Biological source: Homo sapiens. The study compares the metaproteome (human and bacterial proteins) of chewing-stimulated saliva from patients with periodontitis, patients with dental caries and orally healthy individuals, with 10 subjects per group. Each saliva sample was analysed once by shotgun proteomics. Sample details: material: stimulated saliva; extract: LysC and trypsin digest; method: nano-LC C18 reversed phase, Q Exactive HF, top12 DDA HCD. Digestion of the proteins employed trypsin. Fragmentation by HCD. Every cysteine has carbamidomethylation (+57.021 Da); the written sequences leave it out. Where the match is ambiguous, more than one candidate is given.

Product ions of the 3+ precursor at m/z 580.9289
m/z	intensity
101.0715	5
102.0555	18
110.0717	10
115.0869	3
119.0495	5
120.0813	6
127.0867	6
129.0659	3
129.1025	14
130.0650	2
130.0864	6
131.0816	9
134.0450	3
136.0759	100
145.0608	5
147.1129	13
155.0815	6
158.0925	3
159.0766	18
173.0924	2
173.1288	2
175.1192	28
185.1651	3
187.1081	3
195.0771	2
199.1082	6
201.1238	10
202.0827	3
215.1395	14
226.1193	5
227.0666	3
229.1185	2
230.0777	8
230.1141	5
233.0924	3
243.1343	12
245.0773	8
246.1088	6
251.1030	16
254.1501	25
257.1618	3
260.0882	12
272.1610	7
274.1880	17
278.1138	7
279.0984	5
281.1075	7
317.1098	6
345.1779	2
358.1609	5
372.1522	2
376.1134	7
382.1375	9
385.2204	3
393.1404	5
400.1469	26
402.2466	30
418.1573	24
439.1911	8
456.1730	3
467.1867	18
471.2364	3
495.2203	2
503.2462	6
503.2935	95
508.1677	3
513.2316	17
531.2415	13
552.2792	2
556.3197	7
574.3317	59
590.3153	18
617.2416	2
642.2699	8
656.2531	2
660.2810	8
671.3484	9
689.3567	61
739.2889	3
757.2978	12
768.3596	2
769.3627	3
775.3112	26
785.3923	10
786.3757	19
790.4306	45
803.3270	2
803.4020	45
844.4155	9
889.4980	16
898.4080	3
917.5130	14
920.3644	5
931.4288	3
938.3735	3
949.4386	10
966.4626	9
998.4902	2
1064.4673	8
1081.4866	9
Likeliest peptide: TGSGDIEN[+0.9840]YNDATQVR
Confidence: secure, 99%
Modified residues: deamidation on N8 | Formula: C70H109N21O31 | Calculated mass: 1739.7598 Da | Backbone bonds with an ion: 13 of 15 | Measured neutral mass: 1739.765 Da
Fragment ions: 136.0759 = immonium Y; 503.2935 = y4; 689.3567 = y6; 574.3317 = y5; 803.4020 = y7; 402.2466 = y3; 175.1192 = y1; 400.1469 = b5-H2O; 775.3112 = b8; 418.1573 = b5; 786.3757 = y7-NH3; 102.0555 = immonium E; 159.0766 = b2; 513.2316 = b6-H2O; 274.1880 = y2; 251.1030 = internal N[+0.9840]Y-CO; 215.1395 = internal IE-CO; 531.2415 = b6; 260.0882 = internal SGD; 757.2978 = b8-H2O; 243.1343 = internal IE; 949.4386 = y8-NH3; 201.1238 = internal DI-CO; 785.3923 = y7-H2O; 671.3484 = y6-H2O; 966.4626 = y8; 131.0816 = a2; 1081.4866 = y9; 230.0777 = internal ND; 1064.4673 = y9-NH3; 660.2810 = b7; 245.0773 = internal EN[+0.9840]; 642.2699 = b7-H2O; 278.1138 = internal YN; 556.3197 = y5-H2O; 503.2462 = a6; 246.1088 = b3; 317.1098 = internal GSGD; 155.0815 = internal AT-H2O; 230.1141 = internal TQ; 393.1404 = internal N[+0.9840]YN; 920.3644 = b9-H2O; 145.0608 = internal GS; 358.1609 = internal DIE; 279.0984 = internal N[+0.9840]Y; 101.0715 = immonium Q; 202.0827 = internal GSG; 938.3735 = b9; 385.2204 = y3-NH3; 227.0666 = internal EN[+0.9840]-H2O; 257.1618 = y2-NH3; 158.0925 = y1-NH3; 508.1677 = internal N[+0.9840]YND; 173.0924 = internal AT; 229.1185 = internal DI